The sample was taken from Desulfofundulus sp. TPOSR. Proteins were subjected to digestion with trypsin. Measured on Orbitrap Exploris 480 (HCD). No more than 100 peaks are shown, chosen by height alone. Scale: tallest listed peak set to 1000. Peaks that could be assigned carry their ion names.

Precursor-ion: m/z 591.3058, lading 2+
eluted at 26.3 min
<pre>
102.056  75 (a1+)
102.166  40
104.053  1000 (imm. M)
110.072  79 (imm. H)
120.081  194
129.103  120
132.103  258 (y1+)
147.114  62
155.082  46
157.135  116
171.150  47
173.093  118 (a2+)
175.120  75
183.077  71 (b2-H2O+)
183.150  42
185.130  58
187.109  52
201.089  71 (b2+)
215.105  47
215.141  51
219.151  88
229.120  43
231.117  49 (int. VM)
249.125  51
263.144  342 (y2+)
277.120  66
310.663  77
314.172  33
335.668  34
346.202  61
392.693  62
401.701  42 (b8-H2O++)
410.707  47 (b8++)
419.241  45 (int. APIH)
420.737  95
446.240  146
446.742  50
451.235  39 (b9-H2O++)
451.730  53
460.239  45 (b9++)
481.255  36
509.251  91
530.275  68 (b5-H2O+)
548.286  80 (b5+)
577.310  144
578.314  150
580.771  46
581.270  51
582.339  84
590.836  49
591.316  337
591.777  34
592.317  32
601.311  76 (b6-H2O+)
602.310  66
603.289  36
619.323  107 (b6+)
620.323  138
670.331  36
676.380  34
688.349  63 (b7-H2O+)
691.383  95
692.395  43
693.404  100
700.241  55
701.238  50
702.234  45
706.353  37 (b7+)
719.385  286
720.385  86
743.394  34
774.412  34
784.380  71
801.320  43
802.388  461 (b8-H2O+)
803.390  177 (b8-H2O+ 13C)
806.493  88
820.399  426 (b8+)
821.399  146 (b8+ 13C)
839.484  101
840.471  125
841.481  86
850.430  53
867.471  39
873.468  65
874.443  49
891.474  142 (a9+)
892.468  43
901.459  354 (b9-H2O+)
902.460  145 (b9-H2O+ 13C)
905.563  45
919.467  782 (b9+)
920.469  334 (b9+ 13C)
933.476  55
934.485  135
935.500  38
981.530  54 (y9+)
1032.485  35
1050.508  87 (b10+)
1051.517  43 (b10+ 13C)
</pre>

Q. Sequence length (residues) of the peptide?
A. Number of residues: 11.

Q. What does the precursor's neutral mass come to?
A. The expression (m/z − 1.00728) × 2 evaluates to 1180.597 Da.

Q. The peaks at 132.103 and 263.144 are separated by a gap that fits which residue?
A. Difference 131.041, in line with methionine (M) (residue mass 131.040).

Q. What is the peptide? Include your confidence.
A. EAPIHASNVML [near certain]

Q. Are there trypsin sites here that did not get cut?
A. No.

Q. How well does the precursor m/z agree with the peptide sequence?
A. Calculated m/z: 591.3028; error: +5.1 ppm.

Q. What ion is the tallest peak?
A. The signal at m/z 104.053 corresponds to imm. M, namely the immonium ion of methionine.